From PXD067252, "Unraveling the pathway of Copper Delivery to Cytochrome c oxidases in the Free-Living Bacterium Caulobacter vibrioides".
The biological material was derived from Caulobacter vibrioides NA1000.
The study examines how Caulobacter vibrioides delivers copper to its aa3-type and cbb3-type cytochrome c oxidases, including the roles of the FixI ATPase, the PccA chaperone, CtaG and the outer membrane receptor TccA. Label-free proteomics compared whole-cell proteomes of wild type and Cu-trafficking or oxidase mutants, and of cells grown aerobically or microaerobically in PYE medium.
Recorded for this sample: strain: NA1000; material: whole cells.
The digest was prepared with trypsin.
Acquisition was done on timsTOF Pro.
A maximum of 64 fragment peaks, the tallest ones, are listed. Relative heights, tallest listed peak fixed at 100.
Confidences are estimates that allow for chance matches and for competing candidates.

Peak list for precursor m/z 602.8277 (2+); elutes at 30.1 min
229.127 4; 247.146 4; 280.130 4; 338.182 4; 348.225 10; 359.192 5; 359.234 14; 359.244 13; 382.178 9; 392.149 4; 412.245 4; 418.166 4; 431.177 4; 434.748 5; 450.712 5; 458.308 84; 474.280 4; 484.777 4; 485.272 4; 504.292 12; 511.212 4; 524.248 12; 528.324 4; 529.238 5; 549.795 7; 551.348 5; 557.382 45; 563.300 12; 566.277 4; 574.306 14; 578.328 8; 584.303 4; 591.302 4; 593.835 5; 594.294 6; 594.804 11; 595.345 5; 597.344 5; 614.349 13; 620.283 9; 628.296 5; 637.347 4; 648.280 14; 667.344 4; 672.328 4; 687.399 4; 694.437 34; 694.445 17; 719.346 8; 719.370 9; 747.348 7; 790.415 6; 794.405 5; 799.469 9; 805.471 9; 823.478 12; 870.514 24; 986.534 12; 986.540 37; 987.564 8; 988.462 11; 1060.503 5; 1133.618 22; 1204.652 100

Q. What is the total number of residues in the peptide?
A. It has 10 residues.

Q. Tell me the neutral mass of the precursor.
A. Applying (m/z − 1.00728) × 2 yields 1203.641 Da.

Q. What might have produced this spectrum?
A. {"AFYEHVVIAR": "99%"}

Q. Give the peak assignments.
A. 359.244 [y3] | 458.308 [y4] | 557.382 [y5] | 694.437 [y6] | 823.478 [y7] | 412.245 [y7 2+] | 986.540 [y8] | 1133.618 [y9] | 382.178 [b3] | 511.212 [b4] | 648.280 [b5] | 747.348 [b6] | 229.127 [y2-NH3] | 805.471 [y7-H2O] | 484.777 [y8-H2O 2+] | 620.283 [a5] | 1204.652 [precursor] | 529.238 [internal-YEHV]

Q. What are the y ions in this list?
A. y3, y4, y5, y6, y7, y8 and y9.

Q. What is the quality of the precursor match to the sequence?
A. The mass error is +0.7 ppm, as the calculated m/z is 602.8273.

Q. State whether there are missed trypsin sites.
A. No site was missed.

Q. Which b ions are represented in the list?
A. b3, b4, b5 and b6.